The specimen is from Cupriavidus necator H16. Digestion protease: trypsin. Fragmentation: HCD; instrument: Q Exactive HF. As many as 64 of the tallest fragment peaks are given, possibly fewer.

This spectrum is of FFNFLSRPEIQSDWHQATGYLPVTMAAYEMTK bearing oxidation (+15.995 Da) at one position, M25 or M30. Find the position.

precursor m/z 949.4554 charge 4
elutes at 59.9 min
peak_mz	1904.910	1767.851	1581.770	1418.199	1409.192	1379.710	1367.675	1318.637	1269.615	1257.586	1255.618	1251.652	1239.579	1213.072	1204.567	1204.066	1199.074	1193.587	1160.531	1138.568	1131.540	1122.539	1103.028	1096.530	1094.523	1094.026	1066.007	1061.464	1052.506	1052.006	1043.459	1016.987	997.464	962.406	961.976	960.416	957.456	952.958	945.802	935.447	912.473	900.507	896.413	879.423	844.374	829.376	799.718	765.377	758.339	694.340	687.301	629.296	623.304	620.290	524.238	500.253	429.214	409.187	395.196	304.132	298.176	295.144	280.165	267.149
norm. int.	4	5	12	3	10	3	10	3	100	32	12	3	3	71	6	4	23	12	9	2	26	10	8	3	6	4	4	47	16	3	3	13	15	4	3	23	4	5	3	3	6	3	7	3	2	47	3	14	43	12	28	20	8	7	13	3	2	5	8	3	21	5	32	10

On the basis of y5 at 687.301, y6 at 758.339 and y7 at 829.376, the site that fits is M30, not M25. The location is M30: FFNFLSRPEIQSDWHQATGYLPVTMAAYEM(ox)TK.

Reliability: confident
Peak identities:
a2: 267.149
int. PVT-H2O: 280.165
b2: 295.144
int. PVT: 298.176
int. TMA: 304.132
y3: 395.196
b3: 409.187
int. PVTM: 429.214
int. PVTMA: 500.253
y4: 524.238
y11-H2O^2+: 620.290
y5-CH4SO: 623.304
y11^2+: 629.296
y5: 687.301
y6-CH4SO: 694.340
y6: 758.339
y7-CH4SO: 765.377
y7: 829.376
y8-CH4SO: 896.413
b7: 912.473
b24^3+: 945.802
b15^2+: 952.958
y8: 960.416
y9-CH4SO: 997.464
b16^2+: 1016.987
y9-H2O: 1043.459
b17^2+: 1052.506
y9: 1061.464
b18-H2O^2+: 1094.026
b18-NH3^2+: 1094.523
y10-CH4SO: 1096.530
b18^2+: 1103.028
b19-H2O^2+: 1122.539
b19^2+: 1131.540
b9: 1138.568
y10: 1160.531
y11-CH4SO: 1193.587
b20-H2O^2+: 1204.066
b20-NH3^2+: 1204.567
b20^2+: 1213.072
y11-H2O: 1239.579
b10: 1251.652
y11: 1257.586
b21^2+: 1269.615
b23^2+: 1367.675
b11: 1379.710
b24-H2O^2+: 1409.192
b24^2+: 1418.199
b13: 1581.770
b14: 1767.851
b15: 1904.910